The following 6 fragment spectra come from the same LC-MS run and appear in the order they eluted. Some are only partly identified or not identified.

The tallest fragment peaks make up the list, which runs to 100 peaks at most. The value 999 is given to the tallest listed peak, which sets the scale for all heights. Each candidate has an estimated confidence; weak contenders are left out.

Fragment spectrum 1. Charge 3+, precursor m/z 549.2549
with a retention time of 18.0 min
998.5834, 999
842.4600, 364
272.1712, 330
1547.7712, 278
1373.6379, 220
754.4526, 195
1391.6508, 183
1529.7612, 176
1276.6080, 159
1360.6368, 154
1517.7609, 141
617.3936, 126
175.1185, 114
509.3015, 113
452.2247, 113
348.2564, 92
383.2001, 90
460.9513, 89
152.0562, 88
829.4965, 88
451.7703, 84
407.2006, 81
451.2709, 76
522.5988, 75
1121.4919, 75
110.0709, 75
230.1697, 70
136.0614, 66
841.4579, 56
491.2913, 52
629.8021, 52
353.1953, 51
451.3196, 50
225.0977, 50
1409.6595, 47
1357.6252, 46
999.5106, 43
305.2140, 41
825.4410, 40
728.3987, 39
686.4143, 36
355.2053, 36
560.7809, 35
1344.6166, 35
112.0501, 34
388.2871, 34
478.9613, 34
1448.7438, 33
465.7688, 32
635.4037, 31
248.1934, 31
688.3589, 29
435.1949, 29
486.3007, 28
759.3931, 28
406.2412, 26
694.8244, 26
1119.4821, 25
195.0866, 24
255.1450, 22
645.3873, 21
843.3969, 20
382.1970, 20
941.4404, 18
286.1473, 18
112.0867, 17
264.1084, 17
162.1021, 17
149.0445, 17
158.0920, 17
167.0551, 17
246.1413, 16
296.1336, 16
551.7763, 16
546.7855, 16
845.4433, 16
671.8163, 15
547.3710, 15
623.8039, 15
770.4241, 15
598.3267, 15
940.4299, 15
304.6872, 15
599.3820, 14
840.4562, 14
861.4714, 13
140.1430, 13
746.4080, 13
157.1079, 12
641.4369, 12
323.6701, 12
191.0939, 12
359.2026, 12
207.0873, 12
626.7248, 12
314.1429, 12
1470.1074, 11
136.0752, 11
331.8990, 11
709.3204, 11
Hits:
1. (tmtpro)-ERDAEQS(ph)SSPR: toss-up
2. (tmtpro)-ERDAEQSS(ph)SPR: toss-up
3. (tmtpro)-ERDAEQSSS(ph)PR: long shot
Peak assignments for the leading candidate: {"272.17": "y2", "1373.64": "b10-98", "1276.61": "b9-98", "175.12": "y1", "353.20": "b3(2+)", "305.21": "whole tag", "688.36": "b3-17", "759.39": "b4-17", "255.15": "y2-17", "843.40": "y8-98", "112.09": "imm(R-17)", "158.09": "y1-17", "551.78": "b7-98(2+)", "157.11": "y1-18", "359.20": "y3"}

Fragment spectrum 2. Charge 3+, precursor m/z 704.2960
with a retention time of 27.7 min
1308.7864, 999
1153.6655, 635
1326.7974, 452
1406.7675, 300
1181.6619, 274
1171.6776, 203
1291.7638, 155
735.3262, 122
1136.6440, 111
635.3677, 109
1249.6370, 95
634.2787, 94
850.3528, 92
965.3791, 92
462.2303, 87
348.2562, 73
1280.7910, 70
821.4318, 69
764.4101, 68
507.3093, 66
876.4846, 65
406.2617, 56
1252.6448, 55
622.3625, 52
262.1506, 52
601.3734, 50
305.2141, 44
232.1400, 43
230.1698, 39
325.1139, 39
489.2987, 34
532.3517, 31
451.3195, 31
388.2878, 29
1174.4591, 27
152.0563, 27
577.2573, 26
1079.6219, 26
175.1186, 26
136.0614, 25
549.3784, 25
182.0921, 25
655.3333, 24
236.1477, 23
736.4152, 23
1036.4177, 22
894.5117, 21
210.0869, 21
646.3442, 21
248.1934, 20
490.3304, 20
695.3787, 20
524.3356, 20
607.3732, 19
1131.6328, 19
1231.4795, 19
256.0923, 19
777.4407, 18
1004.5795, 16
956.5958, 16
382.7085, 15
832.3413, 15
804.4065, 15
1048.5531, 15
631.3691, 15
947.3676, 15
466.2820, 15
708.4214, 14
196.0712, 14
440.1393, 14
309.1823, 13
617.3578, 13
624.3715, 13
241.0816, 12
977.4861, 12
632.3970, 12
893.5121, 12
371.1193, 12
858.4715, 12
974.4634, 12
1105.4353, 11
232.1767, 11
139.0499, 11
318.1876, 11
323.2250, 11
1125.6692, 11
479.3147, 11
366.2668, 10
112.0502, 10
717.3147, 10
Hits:
1. (tmtpro)-TTQEGSS(ph)ADDTGDTEGR: likely
2. (tmtpro)-TTQEGS(ph)SADDTGDTEGR: long shot
Peak assignments for the leading candidate: {"735.33": "y7", "635.37": "b3", "634.28": "y6", "850.35": "y8", "965.38": "y9", "462.23": "y4", "821.43": "b5", "764.41": "b4", "507.31": "b2", "406.26": "b1", "305.21": "whole tag", "232.14": "y2", "489.30": "b2-18", "577.26": "y5", "175.12": "y1", "736.42": "a4", "1036.42": "y10", "607.37": "a3", "832.34": "y8-18", "804.41": "b5-17", "947.37": "y9-18", "617.36": "b3-18", "977.49": "b7-98", "1105.44": "y11-98", "479.31": "a2", "717.31": "y7-18"}

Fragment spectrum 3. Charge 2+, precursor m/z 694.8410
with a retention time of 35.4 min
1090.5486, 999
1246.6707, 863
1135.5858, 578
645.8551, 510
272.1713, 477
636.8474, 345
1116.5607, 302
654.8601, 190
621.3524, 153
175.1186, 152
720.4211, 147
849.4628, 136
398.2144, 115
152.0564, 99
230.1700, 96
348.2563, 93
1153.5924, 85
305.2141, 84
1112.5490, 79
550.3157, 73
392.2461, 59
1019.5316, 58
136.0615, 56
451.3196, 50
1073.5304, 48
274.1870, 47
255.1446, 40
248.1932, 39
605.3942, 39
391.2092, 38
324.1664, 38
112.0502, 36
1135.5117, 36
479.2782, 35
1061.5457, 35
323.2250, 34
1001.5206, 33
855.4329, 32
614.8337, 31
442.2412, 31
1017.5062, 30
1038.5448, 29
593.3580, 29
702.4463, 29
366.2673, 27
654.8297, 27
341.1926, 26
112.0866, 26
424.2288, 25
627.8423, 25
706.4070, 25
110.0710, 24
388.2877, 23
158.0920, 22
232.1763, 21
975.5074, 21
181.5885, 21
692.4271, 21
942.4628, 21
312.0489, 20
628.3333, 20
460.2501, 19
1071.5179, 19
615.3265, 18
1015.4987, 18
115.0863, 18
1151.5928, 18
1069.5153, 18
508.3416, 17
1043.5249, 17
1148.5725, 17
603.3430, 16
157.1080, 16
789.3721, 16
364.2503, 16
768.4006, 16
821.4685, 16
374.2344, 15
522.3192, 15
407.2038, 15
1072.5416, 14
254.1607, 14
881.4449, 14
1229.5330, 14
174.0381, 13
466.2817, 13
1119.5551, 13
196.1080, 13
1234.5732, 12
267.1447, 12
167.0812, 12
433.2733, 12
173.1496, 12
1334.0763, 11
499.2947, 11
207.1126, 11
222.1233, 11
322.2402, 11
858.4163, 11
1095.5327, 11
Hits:
1. (tmtpro)-SSAAVETS(ph)PR: near certain
Peak assignments: {"645.86": "parent-98(2+)", "272.17": "y2", "621.35": "b4", "175.12": "y1", "720.42": "b5", "849.46": "b6", "305.21": "whole tag", "550.32": "b3", "392.25": "b1", "1019.53": "b8-98", "255.14": "y2-17", "479.28": "b2", "442.24": "y4-98", "593.36": "a4", "341.19": "y3-98", "112.09": "imm(R-17)", "158.09": "y1-17", "692.43": "a5", "603.34": "b4-18", "157.11": "y1-18", "364.25": "a1", "821.47": "a6", "522.32": "a3", "254.16": "y2-18"}

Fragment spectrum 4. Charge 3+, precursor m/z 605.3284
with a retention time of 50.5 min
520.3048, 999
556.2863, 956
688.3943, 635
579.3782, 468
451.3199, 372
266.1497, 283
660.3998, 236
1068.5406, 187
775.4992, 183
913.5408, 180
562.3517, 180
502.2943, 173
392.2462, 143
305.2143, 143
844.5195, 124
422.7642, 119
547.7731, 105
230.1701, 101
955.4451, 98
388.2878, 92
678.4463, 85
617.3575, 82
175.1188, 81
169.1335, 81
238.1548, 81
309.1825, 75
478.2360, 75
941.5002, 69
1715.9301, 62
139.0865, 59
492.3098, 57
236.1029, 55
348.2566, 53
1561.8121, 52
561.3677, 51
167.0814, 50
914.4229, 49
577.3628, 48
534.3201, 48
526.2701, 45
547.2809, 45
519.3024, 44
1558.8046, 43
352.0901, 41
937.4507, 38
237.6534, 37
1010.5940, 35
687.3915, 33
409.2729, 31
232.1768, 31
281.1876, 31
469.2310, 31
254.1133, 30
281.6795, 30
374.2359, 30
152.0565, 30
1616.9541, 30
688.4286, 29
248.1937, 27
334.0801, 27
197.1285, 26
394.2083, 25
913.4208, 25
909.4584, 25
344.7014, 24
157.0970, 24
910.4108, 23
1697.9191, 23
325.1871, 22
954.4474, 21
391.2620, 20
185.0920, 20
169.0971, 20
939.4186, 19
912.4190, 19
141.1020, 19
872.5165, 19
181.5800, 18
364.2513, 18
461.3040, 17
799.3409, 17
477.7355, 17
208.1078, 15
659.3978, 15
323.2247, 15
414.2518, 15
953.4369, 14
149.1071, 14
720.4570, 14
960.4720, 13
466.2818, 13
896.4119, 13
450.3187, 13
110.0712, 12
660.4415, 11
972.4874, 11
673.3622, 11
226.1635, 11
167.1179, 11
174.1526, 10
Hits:
1. (tmtpro)-SQPAPSS(ph)PVQK(tmtpro): near certain
Peak assignments: {"520.30": "b2", "688.39": "b4", "579.38": "y2", "451.32": "y1", "266.15": "int(PAP)", "660.40": "a4", "775.50": "y4", "562.35": "y2-17", "502.29": "b2-18", "392.25": "b1", "305.21": "whole tag", "844.52": "y5-98", "422.76": "y5-98(2+)", "678.45": "y3", "617.36": "b3", "169.13": "int(PV-28)", "941.50": "b7-98", "492.31": "a2", "561.37": "y2-18", "167.08": "int(PS-18)", "352.09": "int(PSS(ph))", "281.68": "y2-17(2+)", "334.08": "int(PSS(ph)-18)", "197.13": "int(PV)", "394.21": "int(QPAP)", "157.10": "int(PS-28)", "325.19": "int(PVQ)", "185.09": "int(PS)", "169.10": "int(PA)", "141.10": "int(PA-28)", "364.25": "a1", "466.28": "y6-98(2+)", "226.16": "y1(2+)"}

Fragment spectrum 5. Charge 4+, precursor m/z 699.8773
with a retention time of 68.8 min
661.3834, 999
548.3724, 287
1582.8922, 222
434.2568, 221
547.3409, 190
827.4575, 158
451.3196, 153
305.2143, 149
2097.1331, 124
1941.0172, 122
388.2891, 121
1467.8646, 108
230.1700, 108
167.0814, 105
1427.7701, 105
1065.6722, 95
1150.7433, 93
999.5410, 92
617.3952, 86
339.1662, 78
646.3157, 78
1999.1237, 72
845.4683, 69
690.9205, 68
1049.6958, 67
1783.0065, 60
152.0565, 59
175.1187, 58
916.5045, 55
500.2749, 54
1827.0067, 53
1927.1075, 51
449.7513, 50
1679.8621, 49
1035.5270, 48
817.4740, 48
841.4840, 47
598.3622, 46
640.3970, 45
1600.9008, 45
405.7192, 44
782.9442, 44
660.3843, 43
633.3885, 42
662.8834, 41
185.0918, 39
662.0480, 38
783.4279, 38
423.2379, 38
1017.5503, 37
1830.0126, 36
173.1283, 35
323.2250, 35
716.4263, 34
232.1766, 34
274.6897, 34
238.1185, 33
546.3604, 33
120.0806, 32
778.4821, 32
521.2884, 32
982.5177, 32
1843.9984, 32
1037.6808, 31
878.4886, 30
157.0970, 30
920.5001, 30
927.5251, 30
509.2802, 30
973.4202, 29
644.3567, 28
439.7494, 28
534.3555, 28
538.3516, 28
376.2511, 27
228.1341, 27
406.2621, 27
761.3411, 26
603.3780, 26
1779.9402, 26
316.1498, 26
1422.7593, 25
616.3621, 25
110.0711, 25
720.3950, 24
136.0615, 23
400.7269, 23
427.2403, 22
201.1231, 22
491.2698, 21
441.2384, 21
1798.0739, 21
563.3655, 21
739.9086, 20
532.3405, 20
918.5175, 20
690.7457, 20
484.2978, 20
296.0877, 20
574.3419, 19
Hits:
1. (tmtpro)-EINPSATVDSTETK(tmtpro)S(ph)PK(tmtpro): near certain
Peak assignments: {"661.38": "b3", "548.37": "y2", "1582.89": "y9-98", "434.26": "b1", "547.34": "b2", "827.46": "b5-18", "451.32": "y1", "305.21": "whole tag", "1467.86": "y8-98", "167.08": "int(PS-18)", "1150.74": "y5-98", "999.54": "b7-18", "617.40": "y3-98", "845.47": "b5", "690.92": "y7-98(2+)", "1049.70": "y4-98", "1783.01": "y11-98", "916.50": "b6", "817.47": "a5", "841.48": "y10-98(2+)", "640.40": "y6-98(2+)", "633.39": "a3", "185.09": "int(PS)", "783.43": "y8(2+)", "1017.55": "b7", "173.13": "int(TV-28)", "274.69": "y2(2+)", "157.10": "int(PS-28)", "927.53": "y12-98(2+)", "644.36": "b3-17", "534.36": "int(TK(tmtpro))", "228.13": "int(IN)", "406.26": "a1", "1779.94": "y10", "316.15": "int(TVD)", "201.12": "int(TV)", "739.91": "y7(2+)", "574.34": "y4(2+)"}

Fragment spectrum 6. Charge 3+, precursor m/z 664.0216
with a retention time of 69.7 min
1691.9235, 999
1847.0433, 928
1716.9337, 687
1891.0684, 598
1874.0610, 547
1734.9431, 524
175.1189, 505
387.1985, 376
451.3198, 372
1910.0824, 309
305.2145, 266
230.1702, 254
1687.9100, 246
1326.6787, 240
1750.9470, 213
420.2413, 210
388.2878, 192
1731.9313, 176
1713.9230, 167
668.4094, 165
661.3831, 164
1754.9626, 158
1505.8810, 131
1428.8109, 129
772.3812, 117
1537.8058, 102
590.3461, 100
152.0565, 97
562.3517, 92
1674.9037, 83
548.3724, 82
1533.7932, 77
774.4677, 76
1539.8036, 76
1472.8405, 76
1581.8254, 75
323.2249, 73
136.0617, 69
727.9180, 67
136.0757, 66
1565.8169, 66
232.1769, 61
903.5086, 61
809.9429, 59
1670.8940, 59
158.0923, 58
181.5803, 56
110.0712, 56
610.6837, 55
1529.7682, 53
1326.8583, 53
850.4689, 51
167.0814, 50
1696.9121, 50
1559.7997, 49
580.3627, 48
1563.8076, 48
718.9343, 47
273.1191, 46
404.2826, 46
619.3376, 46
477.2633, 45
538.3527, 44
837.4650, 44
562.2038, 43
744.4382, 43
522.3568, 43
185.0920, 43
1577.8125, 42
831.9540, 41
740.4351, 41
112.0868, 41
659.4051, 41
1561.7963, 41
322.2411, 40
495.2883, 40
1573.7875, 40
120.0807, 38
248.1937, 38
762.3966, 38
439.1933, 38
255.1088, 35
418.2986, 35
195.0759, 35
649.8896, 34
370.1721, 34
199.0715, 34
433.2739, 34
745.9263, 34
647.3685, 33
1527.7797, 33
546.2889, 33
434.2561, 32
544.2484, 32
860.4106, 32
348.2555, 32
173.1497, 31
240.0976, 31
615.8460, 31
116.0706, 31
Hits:
1. (tmtpro)-DGLALEK(tmtpro)TS(ph)PDR: near certain
Peak assignments: {"175.12": "y1", "387.20": "y3", "305.21": "whole tag", "420.24": "b1", "668.41": "b7(2+)", "661.38": "b4", "1505.88": "b9-98", "590.35": "b3", "562.35": "a3", "774.47": "b5", "1472.84": "y11-98", "903.51": "b6", "158.09": "y1-17", "718.93": "b8(2+)", "273.12": "y2-17", "477.26": "b2", "112.09": "imm(R-17)", "659.41": "b7-18(2+)", "495.29": "y6-98(2+)", "370.17": "y3-17"}

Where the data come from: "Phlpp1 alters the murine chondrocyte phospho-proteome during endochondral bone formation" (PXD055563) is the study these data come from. The material is from Mus musculus. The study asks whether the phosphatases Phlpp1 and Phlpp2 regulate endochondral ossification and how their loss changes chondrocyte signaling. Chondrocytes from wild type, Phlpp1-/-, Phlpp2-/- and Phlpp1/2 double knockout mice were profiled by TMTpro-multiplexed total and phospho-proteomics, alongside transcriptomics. Recorded for this sample: material: chondrocytes; extract: phosphopeptide enriched (Fe-NTA); fraction: 09. Proteins were proteolysed with trypsin. Instrument used: Orbitrap Fusion Lumos.